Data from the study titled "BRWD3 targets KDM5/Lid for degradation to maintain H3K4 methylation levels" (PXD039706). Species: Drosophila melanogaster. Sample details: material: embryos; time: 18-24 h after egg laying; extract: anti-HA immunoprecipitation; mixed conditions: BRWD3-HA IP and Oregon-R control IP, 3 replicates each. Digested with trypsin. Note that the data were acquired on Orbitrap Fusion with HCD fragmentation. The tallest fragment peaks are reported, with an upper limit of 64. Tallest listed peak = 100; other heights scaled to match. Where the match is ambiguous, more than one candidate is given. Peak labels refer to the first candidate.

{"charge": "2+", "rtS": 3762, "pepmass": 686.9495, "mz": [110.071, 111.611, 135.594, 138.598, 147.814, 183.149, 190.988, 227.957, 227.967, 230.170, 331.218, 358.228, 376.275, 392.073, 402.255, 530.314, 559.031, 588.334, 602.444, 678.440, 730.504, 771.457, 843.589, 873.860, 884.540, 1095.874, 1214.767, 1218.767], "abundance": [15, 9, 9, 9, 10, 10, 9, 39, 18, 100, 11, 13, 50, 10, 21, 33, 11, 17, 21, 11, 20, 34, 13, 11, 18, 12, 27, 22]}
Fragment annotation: y1 +K(tmt) (376.275), y3 +LL (602.444), y4 +Q (730.504), y5 +I (843.589), b1 +(tmt)-T (331.218), b2 +A (402.255), b3 +Q (530.314), b5 +IQ (771.457), b6 +L (884.540), precursor-17^2 (678.440), intact tag (230.170)
Proposed sequence: (tmt)-TAQIQLLK(tmt)
Assignment confidence: secure, 99%
Runners-up: n/a
Modified residues: a TMT 6/10/11-plex tag on the N-terminus and a TMT 6/10/11-plex tag on K8 | Cleavage: one end was not made by the enzyme | Residues whose order the peaks leave open: none